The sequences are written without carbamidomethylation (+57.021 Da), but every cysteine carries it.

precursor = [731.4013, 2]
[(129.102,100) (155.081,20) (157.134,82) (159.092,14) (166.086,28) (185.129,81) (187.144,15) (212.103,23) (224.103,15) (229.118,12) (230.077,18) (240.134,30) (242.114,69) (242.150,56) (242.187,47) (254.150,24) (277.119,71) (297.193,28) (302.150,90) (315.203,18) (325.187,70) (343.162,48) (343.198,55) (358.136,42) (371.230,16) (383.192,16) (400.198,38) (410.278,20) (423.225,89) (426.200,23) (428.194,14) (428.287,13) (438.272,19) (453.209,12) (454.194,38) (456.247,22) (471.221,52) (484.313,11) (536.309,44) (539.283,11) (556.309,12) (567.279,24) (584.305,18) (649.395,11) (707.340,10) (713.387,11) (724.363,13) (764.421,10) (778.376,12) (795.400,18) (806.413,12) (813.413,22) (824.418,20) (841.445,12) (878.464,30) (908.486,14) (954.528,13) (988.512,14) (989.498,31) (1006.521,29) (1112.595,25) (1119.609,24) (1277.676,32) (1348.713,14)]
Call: LAGTIQNDILKEF 0.99
Formula: C66H108N16O21
Calculated mass: 1460.7875 Da
Share of listed intensity explained: 59%
Bonds covered: 11 of 12
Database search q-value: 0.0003
From protein: Probable methylmalonyl-CoA mutase, mitochondrial (mmcm-1, Q23381)
Species: Caenorhabditis elegans
Observed mass: 1460.788 Da
Peak assignments:
[(129.102,100)(none) (155.081,20)(none) (157.134,82)(a2) (159.092,14)(none) (166.086,28)(y1) (185.129,81)(b2) (187.144,15)(none) (212.103,23)(none) (224.103,15)(none) (229.118,12)(int. DI) (230.077,18)(int. ND) (240.134,30)(none) (242.114,69)(none) (242.150,56)(b3) (242.187,47)(int. LK) (254.150,24)(none) (277.119,71)(y2-H2O) (297.193,28)(none) (302.150,90)(none) (315.203,18)(a4) (325.187,70)(b4-H2O) (343.162,48)(int. NDI) (343.198,55)(b4) (358.136,42)(int. QND) (371.230,16)(int. LKE) (383.192,16)(none) (400.198,38)(none) (410.278,20)(none) (423.225,89)(y3) (426.200,23)(none) (428.194,14)(none) (428.287,13)(none) (438.272,19)(b5-H2O) (453.209,12)(none) (454.194,38)(none) (456.247,22)(int. NDIL) (471.221,52)(int. IQND) (484.313,11)(int. ILKE) (536.309,44)(y4) (539.283,11)(none) (556.309,12)(none) (567.279,24)(none) (584.305,18)(none) (649.395,11)(y5) (707.340,10)(none) (713.387,11)(none) (724.363,13)(none) (764.421,10)(y6) (778.376,12)(none) (795.400,18)(b8-H2O) (806.413,12)(none) (813.413,22)(b8) (824.418,20)(none) (841.445,12)(none) (878.464,30)(y7) (908.486,14)(b9-H2O) (954.528,13)(none) (988.512,14)(y8-H2O) (989.498,31)(y8-NH3) (1006.521,29)(y8) (1112.595,25)(none) (1119.609,24)(y9) (1277.676,32)(y11) (1348.713,14)(y12)]

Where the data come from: The origin of the sample is Caenorhabditis elegans. Recorded for this sample: strain: syp-4::ha(ie29); gfp::cosa-1(meIs8); genotype: HA-tagged SYP-4, GFP-tagged COSA-1; material: meiotic nuclei from germline; time: young adult (48 hours after L1); medium: peptone-enriched nematode growth medium with E. coli OP50; treatment: bait: anti-HA antibody (SYP-4::HA); extract: anti-HA immunoprecipitation, in-gel digestion. Cleavage enzyme: chymotrypsin.